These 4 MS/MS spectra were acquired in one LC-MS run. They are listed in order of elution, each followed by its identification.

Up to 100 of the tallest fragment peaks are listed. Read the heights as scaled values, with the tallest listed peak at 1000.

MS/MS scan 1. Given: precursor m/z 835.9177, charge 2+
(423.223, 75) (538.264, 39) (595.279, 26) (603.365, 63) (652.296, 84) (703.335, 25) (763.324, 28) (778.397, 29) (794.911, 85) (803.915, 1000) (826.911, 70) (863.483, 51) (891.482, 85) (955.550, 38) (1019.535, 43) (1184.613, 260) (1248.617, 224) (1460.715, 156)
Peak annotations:
y3	423.223
y4	538.264
y5	595.279
y6	652.296
b6	778.397
b7	891.482
b8	1019.535
b11	1248.617
y7-17	763.324
b11-64	1184.613
a7	863.483
precursor-64^2	803.915
precursor-18^2	826.911
Best match: VIRDFM(+15.99)IQGGDFEK (90%)
Chemical formula: C74H115N19O23S

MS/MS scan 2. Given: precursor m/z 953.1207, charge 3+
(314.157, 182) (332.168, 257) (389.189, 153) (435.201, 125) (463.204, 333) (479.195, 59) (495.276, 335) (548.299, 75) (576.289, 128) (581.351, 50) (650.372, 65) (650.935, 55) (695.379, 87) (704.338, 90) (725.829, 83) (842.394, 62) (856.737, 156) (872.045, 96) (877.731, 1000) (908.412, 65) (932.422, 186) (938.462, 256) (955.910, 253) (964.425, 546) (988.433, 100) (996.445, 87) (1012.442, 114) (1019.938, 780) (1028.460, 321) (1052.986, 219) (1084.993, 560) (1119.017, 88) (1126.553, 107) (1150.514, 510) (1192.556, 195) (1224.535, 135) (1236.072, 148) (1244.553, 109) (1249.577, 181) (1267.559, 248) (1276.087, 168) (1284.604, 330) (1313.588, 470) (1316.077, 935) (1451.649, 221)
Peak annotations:
y6	695.379
y9	938.462
y13	1313.588
y14^2	725.829
y19^2	964.425
y20^2	1028.460
y21^2	1084.993
y22^2	1150.514
y24^2	1267.559
y25^2	1316.077
y25^3	877.731
y19-64^2	932.422
y19-17^2	955.910
y20-17^2	1019.938
internal PSFM	463.204
internal PSFMI	576.289
Best match: IIPSFMIQGGDFTHGNGM(+15.99)GGESIYGQK (90%)
Chemical formula: C125H189N33O40S2

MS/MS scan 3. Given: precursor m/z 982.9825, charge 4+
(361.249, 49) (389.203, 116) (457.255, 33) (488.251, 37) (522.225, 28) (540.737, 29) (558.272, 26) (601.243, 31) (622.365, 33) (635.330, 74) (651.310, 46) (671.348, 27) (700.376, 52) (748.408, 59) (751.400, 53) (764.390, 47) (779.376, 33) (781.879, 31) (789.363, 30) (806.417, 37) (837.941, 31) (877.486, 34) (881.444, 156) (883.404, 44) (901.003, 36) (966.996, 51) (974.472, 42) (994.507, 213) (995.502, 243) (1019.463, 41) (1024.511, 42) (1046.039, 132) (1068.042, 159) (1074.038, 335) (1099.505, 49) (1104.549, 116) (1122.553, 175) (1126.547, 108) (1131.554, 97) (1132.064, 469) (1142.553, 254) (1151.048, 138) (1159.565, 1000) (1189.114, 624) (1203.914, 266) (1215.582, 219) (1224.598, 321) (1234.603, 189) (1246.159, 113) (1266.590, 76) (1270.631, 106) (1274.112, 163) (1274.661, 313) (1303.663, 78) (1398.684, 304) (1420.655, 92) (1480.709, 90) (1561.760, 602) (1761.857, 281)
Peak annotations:
y3	361.249
y5	622.365
y6	751.400
y9	1142.553
y10	1270.631
y11^2	671.348
y12	1398.684
y13	1561.760
y15	1761.857
y15^2	881.444
y20^2	1074.038
y22^2	1159.565
b6	764.390
b7	877.486
b11	1234.603
y21-17^2	1122.553
y22-17^2	1151.048
y23-17^2	1215.582
b16-17^2	883.404
b20-17^2	1019.463
Best match: IIKDFM(+15.99)IQGGDFTEGNGTGGISIYGAKFEDENFTLK (90%)
Chemical formula: C176H266N42O58S

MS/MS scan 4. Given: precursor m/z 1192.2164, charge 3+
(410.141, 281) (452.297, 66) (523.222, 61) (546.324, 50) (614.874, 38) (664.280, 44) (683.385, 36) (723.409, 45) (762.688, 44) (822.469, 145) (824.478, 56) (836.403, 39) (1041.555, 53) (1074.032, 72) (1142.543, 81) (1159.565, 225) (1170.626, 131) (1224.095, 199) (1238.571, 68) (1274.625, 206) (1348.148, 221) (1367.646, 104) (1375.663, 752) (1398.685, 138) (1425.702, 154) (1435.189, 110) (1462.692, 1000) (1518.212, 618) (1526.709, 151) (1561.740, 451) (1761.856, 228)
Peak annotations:
y9	1142.543
y12	1398.685
y13	1561.740
y15	1761.856
y20^2	1074.032
y22^2	1159.565
y23^2	1224.095
y24^2	1274.625
y25^2	1348.148
y28^2	1462.692
y29^2	1526.709
b3	410.141
b4	523.222
y29-17^2	1518.212
Best match: DFM(+15.99)IQGGDFTEGNGTGGISIYGAKFEDENFTLK (90%)
Chemical formula: C158H232N38O55S

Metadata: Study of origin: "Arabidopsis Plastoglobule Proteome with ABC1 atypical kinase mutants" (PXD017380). The sample originates from Arabidopsis thaliana. The sample: strain: Col-0; time: 2.5 weeks growth; medium: soil, 16 hour photoperiod. Protease used: trypsin. MS used: Q Exactive.